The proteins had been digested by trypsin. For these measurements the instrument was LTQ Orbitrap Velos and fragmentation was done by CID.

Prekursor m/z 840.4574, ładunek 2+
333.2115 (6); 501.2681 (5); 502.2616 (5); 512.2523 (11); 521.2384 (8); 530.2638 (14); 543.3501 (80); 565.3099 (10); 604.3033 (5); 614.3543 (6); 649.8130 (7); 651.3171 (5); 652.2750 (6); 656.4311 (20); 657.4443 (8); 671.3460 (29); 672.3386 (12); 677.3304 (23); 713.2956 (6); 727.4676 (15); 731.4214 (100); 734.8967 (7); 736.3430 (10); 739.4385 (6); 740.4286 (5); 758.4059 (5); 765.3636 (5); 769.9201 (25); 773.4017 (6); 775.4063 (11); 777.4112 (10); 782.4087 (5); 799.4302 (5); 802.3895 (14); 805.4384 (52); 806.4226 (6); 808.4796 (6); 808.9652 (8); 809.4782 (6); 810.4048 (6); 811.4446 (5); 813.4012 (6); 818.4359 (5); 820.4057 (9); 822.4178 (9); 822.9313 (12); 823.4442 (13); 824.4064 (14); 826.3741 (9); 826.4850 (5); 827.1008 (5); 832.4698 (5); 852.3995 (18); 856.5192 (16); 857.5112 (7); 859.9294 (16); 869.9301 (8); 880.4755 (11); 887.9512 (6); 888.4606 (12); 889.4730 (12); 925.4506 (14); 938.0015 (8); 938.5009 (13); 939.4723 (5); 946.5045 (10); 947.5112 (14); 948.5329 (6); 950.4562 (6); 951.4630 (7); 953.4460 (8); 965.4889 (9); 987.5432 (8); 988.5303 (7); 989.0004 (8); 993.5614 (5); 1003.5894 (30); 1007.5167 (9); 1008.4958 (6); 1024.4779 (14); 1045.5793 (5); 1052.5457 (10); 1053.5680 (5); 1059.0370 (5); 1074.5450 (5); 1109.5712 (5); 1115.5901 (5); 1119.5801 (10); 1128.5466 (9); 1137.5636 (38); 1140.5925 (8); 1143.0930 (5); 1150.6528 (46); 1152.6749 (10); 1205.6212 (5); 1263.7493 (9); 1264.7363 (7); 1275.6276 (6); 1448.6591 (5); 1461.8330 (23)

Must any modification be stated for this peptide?
Yes. Present: oxidation on M1.

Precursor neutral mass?
Take the m/z, subtract 1.00728, multiply what remains by 2, and you get 1678.900 Da.

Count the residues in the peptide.
Residues: 15.

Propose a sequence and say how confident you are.
M[+15.9949]APTLFFEALPLSVK (firm, 99%)

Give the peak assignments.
{"333.21": "y3", "543.35": "y5", "656.43": "y6", "727.47": "y7", "856.52": "y8", "1003.59": "y9", "1150.65": "y10", "1263.75": "y11", "1461.83": "y13", "731.42": "y13^2+", "530.26": "b5", "677.33": "b6", "824.41": "b7", "953.45": "b8", "1024.48": "b9", "1137.56": "b10", "512.25": "b5-H2O", "925.45": "a8", "1109.57": "a10"}

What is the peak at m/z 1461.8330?
The identity of the m/z 1461.8330 peak is y13: the last 13 residues (PTLFFEALPLSVK), charge 1+.

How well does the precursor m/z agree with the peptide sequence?
The theoretical value, m/z 840.4575, yields a relative error of -0.1 ppm.